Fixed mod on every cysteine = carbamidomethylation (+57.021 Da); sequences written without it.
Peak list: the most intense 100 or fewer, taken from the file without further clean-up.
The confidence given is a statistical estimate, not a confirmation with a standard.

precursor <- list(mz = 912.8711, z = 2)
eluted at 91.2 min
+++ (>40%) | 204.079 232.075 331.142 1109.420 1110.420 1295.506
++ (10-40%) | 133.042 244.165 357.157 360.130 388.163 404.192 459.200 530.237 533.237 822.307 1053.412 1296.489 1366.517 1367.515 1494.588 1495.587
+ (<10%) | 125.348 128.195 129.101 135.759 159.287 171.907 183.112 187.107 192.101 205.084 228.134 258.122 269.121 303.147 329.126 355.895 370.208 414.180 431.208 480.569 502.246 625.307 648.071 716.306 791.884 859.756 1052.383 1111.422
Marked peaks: b2 (232.075); y9 (1109.420); b3 (331.142); y10 (1295.506); y9 iso1 (1110.420); a2 (204.079); y13 (1494.588); y13 iso1 (1495.587); y11 iso1 (1367.515); y11 (1366.517); y3 (404.192); b4 (388.163); y6 (822.307); b6 (530.237); a1 (133.042); b5 (459.200); y2 (244.165); y4 (533.237); a3 (303.147); y9 iso2 (1111.422); y1-H2O (129.101); int(AVG) (228.134); y8 (1052.383); b7 (716.306); int(AW) (258.122); a2 iso1 (205.084); a5 (431.208)
Suggested sequence: CAVGAAWGTECEECPK
Certainty: 99%
Precursor error: -0.0 ppm | Matched intensity: 79% | Backbone bonds with an ion: 11 of 15 | From protein: Fibrillin-2 (FBN2, P35556) | Position in protein: 1027-1042 | Taxon: Homo sapiens | Observed mass: 1823.728 Da

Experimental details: Source organism: Homo sapiens. Sample conditions: material: colorectal tissue, microdissected cells (FFPE); clinical group: normal mucosa. Dissociation method: HCD.